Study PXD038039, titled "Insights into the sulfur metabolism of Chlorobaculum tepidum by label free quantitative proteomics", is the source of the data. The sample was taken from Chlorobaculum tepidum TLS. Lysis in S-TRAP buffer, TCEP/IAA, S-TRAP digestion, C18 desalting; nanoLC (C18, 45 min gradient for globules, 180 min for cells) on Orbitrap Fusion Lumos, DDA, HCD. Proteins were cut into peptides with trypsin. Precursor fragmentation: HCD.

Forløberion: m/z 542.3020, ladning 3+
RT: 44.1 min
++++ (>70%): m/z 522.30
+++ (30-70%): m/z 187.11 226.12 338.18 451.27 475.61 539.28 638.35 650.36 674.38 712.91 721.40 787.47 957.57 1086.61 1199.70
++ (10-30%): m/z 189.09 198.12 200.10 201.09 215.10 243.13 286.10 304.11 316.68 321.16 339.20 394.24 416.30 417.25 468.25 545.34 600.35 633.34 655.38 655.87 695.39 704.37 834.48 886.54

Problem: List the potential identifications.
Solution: AEPQLEAVIEEIKR - almost certain

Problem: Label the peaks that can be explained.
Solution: 416.30 [y3], 545.34 [y4], 674.38 [y5], 787.47 [y6], 394.24 [y6++], 886.54 [y7], 957.57 [y8], 1086.61 [y9], 1199.70 [y10], 600.35 [y10++], 712.91 [y12++], 475.61 [y12+++], 201.09 [b2], 539.28 [b5], 655.38 [y11-H2O++], 655.87 [y11-NH3++], 339.20 [internal PQL], 468.25 [internal EPQL], 638.35 [internal PQLEAV]